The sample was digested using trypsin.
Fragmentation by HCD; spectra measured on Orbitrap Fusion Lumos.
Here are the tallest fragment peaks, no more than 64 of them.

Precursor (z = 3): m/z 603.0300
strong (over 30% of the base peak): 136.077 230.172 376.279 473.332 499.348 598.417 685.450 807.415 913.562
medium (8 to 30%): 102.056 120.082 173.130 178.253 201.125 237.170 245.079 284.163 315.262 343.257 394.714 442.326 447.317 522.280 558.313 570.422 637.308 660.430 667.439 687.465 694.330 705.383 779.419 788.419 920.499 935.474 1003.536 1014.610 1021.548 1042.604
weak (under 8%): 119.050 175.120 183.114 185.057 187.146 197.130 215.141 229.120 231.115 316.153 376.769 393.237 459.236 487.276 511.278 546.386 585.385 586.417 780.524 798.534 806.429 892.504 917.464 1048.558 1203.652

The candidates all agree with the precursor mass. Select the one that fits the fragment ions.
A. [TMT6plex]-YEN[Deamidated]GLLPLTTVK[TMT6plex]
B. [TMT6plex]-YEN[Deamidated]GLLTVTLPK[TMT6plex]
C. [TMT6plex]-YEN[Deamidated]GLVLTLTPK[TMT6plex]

B, namely [TMT6plex]-YEN[Deamidated]GLLTVTLPK[TMT6plex].

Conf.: high
Fragment assignments:
* 102.06 = immonium E
* 136.08 = immonium Y
* 230.17 = cleaved tag
* 237.17 = y_2++
* 376.28 = y_1
* 393.24 = b_1
* 473.33 = y_2
* 522.28 = b_2
* 586.42 = y_3
* 637.31 = b_3
* 687.47 = y_4
* 694.33 = b_4
* 779.42 = a_5
* 807.42 = b_5
* 892.50 = a_6
* 920.50 = b_6
* 1003.54 = b_7-H2O
* 1021.55 = b_7
* 1203.65 = b_9-H2O